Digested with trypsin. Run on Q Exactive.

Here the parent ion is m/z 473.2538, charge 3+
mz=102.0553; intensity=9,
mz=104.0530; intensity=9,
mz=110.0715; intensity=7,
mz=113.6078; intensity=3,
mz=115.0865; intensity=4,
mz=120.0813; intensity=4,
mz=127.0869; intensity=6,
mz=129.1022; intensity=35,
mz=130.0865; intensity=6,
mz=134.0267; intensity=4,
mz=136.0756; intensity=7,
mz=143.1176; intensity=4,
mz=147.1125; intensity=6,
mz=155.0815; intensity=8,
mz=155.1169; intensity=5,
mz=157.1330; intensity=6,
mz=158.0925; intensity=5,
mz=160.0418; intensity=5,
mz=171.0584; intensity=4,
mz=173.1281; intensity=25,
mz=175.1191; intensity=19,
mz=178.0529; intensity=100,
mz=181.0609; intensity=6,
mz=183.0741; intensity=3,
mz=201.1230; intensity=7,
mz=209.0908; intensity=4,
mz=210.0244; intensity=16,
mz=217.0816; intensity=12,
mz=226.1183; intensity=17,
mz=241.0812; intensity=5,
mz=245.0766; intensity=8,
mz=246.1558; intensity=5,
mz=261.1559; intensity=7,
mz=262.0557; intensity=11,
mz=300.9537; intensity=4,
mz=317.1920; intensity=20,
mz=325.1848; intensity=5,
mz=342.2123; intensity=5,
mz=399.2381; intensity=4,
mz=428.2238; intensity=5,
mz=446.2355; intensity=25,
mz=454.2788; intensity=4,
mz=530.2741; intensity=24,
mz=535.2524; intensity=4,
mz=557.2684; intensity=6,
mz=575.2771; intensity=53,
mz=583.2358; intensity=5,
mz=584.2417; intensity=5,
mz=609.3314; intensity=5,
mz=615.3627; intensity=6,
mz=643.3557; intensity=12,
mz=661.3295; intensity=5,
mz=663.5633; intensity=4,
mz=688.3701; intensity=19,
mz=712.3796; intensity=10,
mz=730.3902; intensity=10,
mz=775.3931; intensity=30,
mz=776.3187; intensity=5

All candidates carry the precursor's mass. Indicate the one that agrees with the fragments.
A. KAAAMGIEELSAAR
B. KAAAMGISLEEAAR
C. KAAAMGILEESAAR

Best fit: B

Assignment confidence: 99%
Fragment matches: [(102.0553, "E immonium"), (104.0530, "M immonium"), (127.0869, "b3-H2O 2+"), (158.0925, "y1-NH3"), (173.1281, "internal IS-CO"), (175.1191, "y1"), (201.1230, "internal IS"), (246.1558, "y2"), (317.1920, "y3"), (325.1848, "b4-NH3"), (342.2123, "b4"), (428.2238, "y4-H2O"), (446.2355, "y4"), (530.2741, "b6"), (557.2684, "y5-H2O"), (575.2771, "y5"), (615.3627, "a7"), (643.3557, "b7"), (712.3796, "b8-H2O"), (730.3902, "b8"), (775.3931, "y7")]